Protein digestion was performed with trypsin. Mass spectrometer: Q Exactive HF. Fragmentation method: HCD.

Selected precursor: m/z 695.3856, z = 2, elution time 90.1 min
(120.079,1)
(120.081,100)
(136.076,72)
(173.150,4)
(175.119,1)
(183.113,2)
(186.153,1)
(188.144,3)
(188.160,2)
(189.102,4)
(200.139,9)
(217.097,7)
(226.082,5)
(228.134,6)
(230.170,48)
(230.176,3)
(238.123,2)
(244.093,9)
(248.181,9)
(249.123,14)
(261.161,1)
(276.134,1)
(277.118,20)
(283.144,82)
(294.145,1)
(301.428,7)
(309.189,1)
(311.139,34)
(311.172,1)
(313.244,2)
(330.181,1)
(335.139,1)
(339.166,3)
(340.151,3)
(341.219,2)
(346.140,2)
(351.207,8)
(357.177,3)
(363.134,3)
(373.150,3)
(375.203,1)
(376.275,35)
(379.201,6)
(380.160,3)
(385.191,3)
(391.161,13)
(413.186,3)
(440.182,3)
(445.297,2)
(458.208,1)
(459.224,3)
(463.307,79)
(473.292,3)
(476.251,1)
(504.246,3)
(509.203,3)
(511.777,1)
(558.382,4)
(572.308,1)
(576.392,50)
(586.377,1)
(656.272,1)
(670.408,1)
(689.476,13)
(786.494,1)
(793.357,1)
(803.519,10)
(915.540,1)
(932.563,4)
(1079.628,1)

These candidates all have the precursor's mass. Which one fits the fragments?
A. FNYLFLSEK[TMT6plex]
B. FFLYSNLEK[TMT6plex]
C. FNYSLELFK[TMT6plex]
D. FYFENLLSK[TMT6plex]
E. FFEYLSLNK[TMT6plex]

D, peptide FYFENLLSK[TMT6plex]. Matched fragment ions of the b and y series: 1 for A, 1 for B, 1 for C, 9 for D and 2 for E.

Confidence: 99%
Peak annotations:
- 120.081: immonium F
- 283.144: a2
- 463.307: y2
- 136.076: immonium Y
- 576.392: y3
- 230.170: intact tag
- 376.275: y1
- 311.139: b2
- 277.118: internal FE
- 249.123: internal FE-CO
- 391.161: internal FEN
- 689.476: y4
- 803.519: y5
- 244.093: internal EN
- 200.139: internal NL-CO
- 228.134: internal NL
- 226.082: internal EN-H2O
- 932.563: y6
- 558.382: y3-H2O
- 440.182: internal YFE
- 357.177: internal ENL
- 339.166: internal ENL-H2O
- 504.246: internal FENL
- 373.150: internal FEN-H2O
- 445.297: y2-H2O
- 341.219: internal NLL
- 458.208: b3
- 1079.628: y7
- 786.494: y5-NH3
- 915.540: y6-NH3